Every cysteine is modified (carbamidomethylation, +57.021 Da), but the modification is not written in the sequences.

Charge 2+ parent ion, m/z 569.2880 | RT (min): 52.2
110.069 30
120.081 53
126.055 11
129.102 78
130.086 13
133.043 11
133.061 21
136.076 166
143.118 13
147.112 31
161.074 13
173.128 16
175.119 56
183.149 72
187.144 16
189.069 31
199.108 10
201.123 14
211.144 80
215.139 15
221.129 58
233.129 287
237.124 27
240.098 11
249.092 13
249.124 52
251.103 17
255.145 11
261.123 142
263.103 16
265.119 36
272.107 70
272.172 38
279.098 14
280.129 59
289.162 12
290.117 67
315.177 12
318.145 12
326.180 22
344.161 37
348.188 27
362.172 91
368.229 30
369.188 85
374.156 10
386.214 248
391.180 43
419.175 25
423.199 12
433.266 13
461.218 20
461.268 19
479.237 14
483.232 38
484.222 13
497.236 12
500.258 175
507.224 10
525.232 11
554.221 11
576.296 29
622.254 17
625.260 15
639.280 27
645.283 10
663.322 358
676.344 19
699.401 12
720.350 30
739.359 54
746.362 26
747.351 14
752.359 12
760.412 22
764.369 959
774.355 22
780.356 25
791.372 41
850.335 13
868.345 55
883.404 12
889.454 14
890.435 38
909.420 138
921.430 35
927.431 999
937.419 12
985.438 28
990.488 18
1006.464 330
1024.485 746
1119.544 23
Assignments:
imm(Y): 136.08
y1: 175.12
a2: 183.15
b2: 211.14
internal-PY-CO: 233.13
internal-YT-CO: 237.12
internal-PY: 261.12
internal-YT: 265.12
y3: 289.16
internal-PYT-H2O: 344.16
internal-PYT: 362.17
y4-NH3: 369.19
y4: 386.21
y5-NH3: 483.23
y5: 500.26
internal-PYTY: 525.23
internal-PYTYN: 639.28
y6: 663.32
y7-H2O: 746.36
b6: 752.36
y7: 764.37
y8-H2O: 909.42
y8: 927.43
y9: 1024.49
Interpretation: IPYTYNPGGR (confidence 99%)
Modifications: none
Calculated monoisotopic mass: 1136.5615 Da
Precursor error: -0.0 ppm
Matched intensity: 71%
Bond coverage: 8 of 9
Observed mass: 1136.561 Da

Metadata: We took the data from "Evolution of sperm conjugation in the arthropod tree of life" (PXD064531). The sample: organism: Cuerna striata; material: spermatostyles (pooled from several males); extract: SDS-PAGE gel slice, in-gel tryptic digest; fraction: gel slice 3. The protease used was trypsin. Data acquired on Orbitrap Fusion Lumos.